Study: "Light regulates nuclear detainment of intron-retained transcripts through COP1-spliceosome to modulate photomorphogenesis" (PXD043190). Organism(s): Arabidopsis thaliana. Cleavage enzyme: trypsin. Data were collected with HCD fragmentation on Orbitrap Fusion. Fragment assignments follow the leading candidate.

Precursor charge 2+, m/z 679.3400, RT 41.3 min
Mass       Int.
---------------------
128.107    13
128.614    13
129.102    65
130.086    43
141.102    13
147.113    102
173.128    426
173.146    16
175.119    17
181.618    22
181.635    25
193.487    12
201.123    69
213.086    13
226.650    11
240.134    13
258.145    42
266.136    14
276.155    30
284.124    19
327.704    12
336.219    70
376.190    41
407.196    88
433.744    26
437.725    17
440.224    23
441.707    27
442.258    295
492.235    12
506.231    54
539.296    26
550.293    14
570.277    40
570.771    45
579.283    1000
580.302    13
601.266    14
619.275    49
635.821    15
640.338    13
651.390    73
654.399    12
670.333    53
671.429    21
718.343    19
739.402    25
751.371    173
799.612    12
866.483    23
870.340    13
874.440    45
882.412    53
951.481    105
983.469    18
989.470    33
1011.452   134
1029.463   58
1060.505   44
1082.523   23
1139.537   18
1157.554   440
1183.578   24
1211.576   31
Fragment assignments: 147.113 y1; 276.155 y2; 407.196 y3; 619.275 y5; 718.343 y6; 874.440 y7; 437.725 y7++; 989.470 y8; 1060.505 y9; 1157.554 y10; 579.283 y10++; 635.821 y11++; 201.123 b2; 640.338 b6; 739.402 b7; 951.481 b9; 1082.523 b10; 1211.576 b11; 129.102 y1-H2O; 130.086 y1-NH3; 258.145 y2-H2O; 601.266 y5-H2O; 1139.537 y10-H2O; 570.277 y10-H2O++; 570.771 y10-NH3++; 173.128 a2; 1183.578 a11; 670.333 p-H2O++; 213.086 internal-PD; 284.124 internal-PAD; 440.224 internal-PADR; 539.296 internal-PADRV
Putative peptide: SIPADRVPDMEK
Est. probability: 99%
Modified residues: none; Elemental formula: C57H96N16O20S; Monoisotopic mass: 1356.6708 Da; Explained intensity: 69%; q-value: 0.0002